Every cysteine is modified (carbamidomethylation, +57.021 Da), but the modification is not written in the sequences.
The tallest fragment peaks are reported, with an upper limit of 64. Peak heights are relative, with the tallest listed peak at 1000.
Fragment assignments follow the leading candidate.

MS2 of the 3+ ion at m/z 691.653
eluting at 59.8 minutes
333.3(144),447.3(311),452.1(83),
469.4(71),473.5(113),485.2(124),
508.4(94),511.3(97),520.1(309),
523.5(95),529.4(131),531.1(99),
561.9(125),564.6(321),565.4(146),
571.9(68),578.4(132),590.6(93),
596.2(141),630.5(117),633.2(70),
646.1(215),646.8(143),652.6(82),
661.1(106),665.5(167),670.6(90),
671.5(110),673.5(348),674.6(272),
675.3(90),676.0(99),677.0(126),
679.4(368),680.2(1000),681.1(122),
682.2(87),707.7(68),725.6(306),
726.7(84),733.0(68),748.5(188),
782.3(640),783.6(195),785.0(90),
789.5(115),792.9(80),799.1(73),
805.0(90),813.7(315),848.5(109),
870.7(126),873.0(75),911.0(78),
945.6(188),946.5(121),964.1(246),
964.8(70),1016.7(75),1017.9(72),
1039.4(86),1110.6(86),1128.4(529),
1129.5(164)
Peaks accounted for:
333.3  y2
447.3  y3
473.5  y7²⁺
529.4  b9²⁺
564.6  b10²⁺
578.4  y4
725.6  y5
726.7  y5+i
748.5  b13²⁺
782.3  y6
805.0  b14-H2O²⁺
813.7  b14²⁺
873.0  y14²⁺
945.6  y7
946.5  y7+i
964.1  b16²⁺ or y16-H2O²⁺
1016.7  y8
1110.6  b10-H2O
Shortlist:
1. QSLYEYTTAAYGFMNWK - very strong, 99%
Elemental formula: C97H133N21O28S
Explained intensity: 33%
Bond coverage: 8 of 16

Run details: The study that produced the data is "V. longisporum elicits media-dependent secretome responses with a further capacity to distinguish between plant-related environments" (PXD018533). The biological material was derived from Verticillium longisporum. Sample details: strain: Vl43; material: culture supernatant (exoproteome); medium: simulated xylem medium; time: 4 days in test medium after 4 days pre-culture. The sample was digested using trypsin. Setup: LTQ Orbitrap Velos, CID. Fragment tolerance: 0.5 m/z.